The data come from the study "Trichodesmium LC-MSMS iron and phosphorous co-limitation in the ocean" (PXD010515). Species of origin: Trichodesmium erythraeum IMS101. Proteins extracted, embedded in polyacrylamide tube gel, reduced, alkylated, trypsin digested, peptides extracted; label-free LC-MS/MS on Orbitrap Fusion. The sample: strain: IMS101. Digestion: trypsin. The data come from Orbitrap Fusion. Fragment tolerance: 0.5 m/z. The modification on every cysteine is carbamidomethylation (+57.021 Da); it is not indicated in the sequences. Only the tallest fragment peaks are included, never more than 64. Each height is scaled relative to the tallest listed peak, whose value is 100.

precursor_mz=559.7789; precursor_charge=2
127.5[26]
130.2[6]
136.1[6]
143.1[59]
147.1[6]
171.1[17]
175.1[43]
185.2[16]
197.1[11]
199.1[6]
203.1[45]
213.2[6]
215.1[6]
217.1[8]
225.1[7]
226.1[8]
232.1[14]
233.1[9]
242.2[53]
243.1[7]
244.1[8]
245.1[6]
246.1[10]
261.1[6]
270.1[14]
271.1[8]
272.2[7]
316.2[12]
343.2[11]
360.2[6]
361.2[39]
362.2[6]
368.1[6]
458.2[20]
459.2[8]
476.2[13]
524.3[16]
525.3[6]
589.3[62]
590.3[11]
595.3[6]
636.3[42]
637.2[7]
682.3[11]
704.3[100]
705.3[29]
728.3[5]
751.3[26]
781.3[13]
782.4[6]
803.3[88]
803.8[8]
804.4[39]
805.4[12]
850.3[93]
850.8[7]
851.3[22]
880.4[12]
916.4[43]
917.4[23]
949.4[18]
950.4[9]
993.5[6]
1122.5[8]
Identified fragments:
ion	m/z
y2 +GR	232.1
y3 +E	361.2
y4 +D	476.2
y5 +L	589.3
y6 +D	704.3
y7 +V	803.3
y8 +I	916.4
y9(2+) +M	524.3
b2 +AM	203.1
b3 +I	316.2
y2-NH3	215.1
y3-H2O	343.2
y4-H2O	458.2
b2-H2O	185.2
y1 or a2	175.1
y3+i	362.2
y5+i	590.3
y6+i	705.3
y8+i	917.4
Ranking:
  AMIVDLDEGR (very strong)
Bonds covered: 8 of 9; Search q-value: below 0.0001